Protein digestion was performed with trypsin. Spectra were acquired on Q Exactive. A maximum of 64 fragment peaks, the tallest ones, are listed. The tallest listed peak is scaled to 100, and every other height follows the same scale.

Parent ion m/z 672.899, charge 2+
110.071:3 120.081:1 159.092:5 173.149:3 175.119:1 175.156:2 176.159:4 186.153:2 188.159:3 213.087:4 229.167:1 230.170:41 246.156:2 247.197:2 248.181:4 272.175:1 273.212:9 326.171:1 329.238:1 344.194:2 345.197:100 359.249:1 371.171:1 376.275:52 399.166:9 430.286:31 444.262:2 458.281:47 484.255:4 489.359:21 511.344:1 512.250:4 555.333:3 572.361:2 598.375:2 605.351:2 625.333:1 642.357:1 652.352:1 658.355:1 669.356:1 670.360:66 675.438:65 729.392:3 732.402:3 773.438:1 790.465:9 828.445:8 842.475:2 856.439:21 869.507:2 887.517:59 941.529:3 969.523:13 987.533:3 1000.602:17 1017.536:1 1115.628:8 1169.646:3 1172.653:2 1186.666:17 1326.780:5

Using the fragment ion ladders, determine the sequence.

A neutral mass of 1343.783 Da follows from the precursor at m/z 672.899 with charge 2+.

y series, reading in from the C-terminus, initial value water plus a proton (19.018):
y1 376.275: +357.257 = K(+229.16)
y2 489.359: +113.084 = L/I
y3 675.438: +186.079 = W
y4 790.465: +115.027 = D
y5 887.517: +97.052 = P
y6 1000.602: +113.085 = L/I
How far from the last y ion to MH+? 344.19 = D with the terminal +229.16

From a start of one proton (1.007), the b ions read from the N-terminal end:
b1 345.197: +344.190 = D with the terminal +229.16
b2 458.281: +113.084 = L/I
b3 555.333: +97.052 = P
b4 670.360: +115.027 = D
b5 856.439: +186.079 = W
b6 969.523: +113.084 = L/I
Beyond the last b ion, up to the whole peptide (MH+, less water): 357.26 = K(+229.16)

It matches (tmt)-DLPDWIK(tmt), which is 1343.785 Da by calculation. The steps do not tell L from I, so the letters chosen there are not shown by the ladders.

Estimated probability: 99%
Peak assignments: immonium W 159.092 | internal PD 213.087 | tag ion 230.170 | internal LPD 326.171 | b_1 345.197 | y_1-NH3 359.249 | y_1 376.275 | internal PDW 399.166 | a_2 430.286 | y_5^2+ 444.262 | b_2 458.281 | y_2 489.359 | internal LPDW 512.250 | b_3 555.333 | b_4-H2O 652.352 | b_4 670.360 | y_3 675.438 | y_4-NH3 773.438 | y_4 790.465 | a_5 828.445 | b_5 856.439 | y_5-H2O 869.507 | y_5 887.517 | a_6 941.529 | b_6 969.523 | y_6 1000.602